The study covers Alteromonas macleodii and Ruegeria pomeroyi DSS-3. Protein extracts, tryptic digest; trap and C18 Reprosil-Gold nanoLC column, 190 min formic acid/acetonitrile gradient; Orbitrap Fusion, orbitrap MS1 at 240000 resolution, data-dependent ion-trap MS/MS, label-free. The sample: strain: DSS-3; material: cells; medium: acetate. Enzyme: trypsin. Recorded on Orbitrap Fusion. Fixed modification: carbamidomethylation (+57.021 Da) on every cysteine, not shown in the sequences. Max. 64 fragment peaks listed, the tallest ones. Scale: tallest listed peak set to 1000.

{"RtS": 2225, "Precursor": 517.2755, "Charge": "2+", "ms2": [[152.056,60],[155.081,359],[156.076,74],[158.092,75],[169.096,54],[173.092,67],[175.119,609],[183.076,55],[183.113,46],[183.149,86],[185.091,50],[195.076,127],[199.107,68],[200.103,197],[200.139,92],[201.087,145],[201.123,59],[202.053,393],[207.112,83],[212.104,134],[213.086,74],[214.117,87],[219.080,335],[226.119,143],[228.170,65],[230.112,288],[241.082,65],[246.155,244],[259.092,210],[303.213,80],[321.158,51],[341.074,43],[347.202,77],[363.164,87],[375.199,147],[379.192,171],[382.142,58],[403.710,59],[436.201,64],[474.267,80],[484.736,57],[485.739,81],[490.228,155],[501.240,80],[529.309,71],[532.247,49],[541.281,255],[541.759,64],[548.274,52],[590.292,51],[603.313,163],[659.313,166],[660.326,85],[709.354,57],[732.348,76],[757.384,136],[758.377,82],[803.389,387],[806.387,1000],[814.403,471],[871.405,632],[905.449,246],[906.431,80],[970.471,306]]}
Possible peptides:
* KVFGTPNDR: 99%
Monoisotopic mass: 1032.5352 Da; Error: +1.2 ppm; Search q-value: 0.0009; Species: Ruegeria pomeroyi; Neutral mass: 1032.536 Da; Order taken from the database: G4-T5, P6-D8
What each peak is: y1-NH3+ 158.092, y1+ 175.119, b2+ 228.170, y6-H2O++ 321.158, y4+ 501.240, y6+ 659.313, y7+ 806.387, y8+ 905.449
Likely also present: TQAEIDEAR, charge 2, m/z 516.75; its peaks: b2+ 230.112, y2+ 246.155, y3+ 375.199, y4+ 490.228, y5+ 603.313, y6+ 732.348, y7+ 803.389